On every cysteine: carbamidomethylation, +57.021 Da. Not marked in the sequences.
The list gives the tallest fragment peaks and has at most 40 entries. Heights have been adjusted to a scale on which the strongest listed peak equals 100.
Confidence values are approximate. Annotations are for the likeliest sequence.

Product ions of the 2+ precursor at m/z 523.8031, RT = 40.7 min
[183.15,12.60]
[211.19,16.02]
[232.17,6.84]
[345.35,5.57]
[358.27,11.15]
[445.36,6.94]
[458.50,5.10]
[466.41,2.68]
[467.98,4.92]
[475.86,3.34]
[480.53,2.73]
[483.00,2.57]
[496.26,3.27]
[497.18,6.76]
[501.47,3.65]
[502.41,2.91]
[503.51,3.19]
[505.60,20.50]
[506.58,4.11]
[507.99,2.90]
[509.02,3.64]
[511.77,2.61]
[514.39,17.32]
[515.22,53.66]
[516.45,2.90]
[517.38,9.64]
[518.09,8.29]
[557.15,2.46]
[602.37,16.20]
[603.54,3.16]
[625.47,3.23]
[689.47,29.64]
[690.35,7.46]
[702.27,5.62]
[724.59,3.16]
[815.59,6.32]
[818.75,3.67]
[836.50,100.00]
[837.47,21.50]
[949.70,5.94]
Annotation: a2 183.15; b2 211.19; y2 232.17; b3 358.27; b4 445.36; y4 458.50; b5-H2O 514.39; y6 602.37; y6 isotope 603.54; y7 689.47; y7 isotope 690.35; b7 702.27; b8 815.59; y8 836.50; y8 isotope 837.47; y9 949.70
Best match: PLFSSGLIGR
Conf.: confident
Next best: n/a
Modified residues: none
Chemical formula: C48H79N13O13
Precursor mass error: -0.4 ppm
Bonds covered: 7 of 9
Observed mass: 1045.592 Da

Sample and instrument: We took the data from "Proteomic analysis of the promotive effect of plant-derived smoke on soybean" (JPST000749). Sample conditions: organism: Glycine max (soybean). Protease for the digest: trypsin. Which instrument? LTQ Orbitrap. Fragment m/z values are accurate only to about 0.5.